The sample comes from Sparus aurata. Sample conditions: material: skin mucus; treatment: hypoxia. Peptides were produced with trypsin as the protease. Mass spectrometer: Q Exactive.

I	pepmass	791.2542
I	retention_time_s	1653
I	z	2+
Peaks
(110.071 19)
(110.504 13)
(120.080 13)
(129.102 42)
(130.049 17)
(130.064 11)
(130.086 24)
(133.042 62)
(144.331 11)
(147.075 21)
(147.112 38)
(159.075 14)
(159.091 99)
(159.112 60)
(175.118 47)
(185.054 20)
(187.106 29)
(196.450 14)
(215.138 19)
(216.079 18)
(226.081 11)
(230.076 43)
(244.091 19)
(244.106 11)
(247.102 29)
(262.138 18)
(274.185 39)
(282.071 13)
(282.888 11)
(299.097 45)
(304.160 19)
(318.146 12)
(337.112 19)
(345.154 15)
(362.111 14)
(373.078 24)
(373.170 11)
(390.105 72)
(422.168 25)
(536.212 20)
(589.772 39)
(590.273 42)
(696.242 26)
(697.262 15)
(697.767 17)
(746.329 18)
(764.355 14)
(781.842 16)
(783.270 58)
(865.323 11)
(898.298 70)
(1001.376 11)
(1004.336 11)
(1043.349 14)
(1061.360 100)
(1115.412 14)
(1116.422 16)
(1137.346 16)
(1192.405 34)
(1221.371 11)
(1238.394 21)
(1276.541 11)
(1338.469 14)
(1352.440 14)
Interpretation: DNC(+57.02)MYDSC(+57.02)NC(+57.02)DK 0.99
Modifications: carbamidomethylation on C3, carbamidomethylation on C8 and carbamidomethylation on C10 | Theoretical neutral mass: 1580.5000 Da | Precursor mass error: -3.9 ppm | Backbone bonds with an ion: 10 of 11 | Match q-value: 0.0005 | Taxon: Sparus aurata | Neutral mass: 1580.494 Da
Identified fragments: 1061.360 y8; 390.105 b3; 898.298 y7; 133.042 imm C(cam); 783.270 y6; 230.076 b2; 129.102 y1-18; 147.112 y1; 1192.405 y9; 696.242 y5; 422.168 y3; 373.078 b3-17; 130.086 y1-17; 536.212 y4; 262.138 y2; 1352.440 y10; 362.111 a3; 1043.349 y8-18